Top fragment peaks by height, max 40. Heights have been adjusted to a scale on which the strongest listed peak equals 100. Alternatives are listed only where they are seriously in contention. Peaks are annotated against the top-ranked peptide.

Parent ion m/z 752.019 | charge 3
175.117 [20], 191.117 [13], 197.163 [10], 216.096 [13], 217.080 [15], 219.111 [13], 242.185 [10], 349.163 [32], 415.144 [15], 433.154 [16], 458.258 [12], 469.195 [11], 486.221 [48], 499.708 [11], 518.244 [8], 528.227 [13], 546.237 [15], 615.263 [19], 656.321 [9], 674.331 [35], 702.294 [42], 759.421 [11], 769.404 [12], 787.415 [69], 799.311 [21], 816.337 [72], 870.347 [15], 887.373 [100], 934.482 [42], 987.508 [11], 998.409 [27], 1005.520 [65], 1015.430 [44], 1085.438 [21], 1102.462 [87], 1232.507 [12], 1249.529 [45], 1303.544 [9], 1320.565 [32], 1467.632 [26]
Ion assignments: 175.117 is y1, 191.117 is FA-CO internal, 216.096 is SQ internal, 217.080 is TD internal, 219.111 is FA internal, 242.185 is b2, 349.163 is y2, 433.154 is TDSE internal, 458.258 is b4, 469.195 is y3-NH3, 486.221 is y3, 499.708 is y8-NH3^2, 615.263 is y4, 656.321 is b6-H2O, 674.331 is b6, 702.294 is y5, 759.421 is a7, 769.404 is b7-H2O, 787.415 is b7, 799.311 is y6-NH3, 816.337 is y6, 870.347 is y7-NH3, 887.373 is y7, 934.482 is b8, 987.508 is b9-H2O, 998.409 is y8-NH3, 1005.520 is b9, 1015.430 is y8, 1085.438 is y9-NH3, 1102.462 is y9, 1232.507 is y10-NH3, 1249.529 is y10, 1303.544 is y11-NH3, 1320.565 is y11, 1467.632 is y12
Peptide: KLTDSEIFAFSQANSEHC[Propionamide]R (confidence 90%)
Calculated monoisotopic mass: 2253.0484 Da
Share of listed intensity explained: 94%
Source protein: Phosphoribosylformylglycinamidine synthase (purL, A5FAQ1)
Taxon: Flavobacterium johnsoniae
Measured neutral mass: 2253.035 Da
Stretches of unproven order: K1-L2, T3-D4, S5-E6

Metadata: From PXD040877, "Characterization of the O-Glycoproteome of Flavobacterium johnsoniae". Taxonomy: Flavobacterium johnsoniae UW101. Experimental condition: strain: UW101; material: soluble fraction; extract: SDS-PAGE gel bands, trypsin digest. The digesting enzyme was trypsin. The mass spectrometer was Orbitrap Fusion Lumos.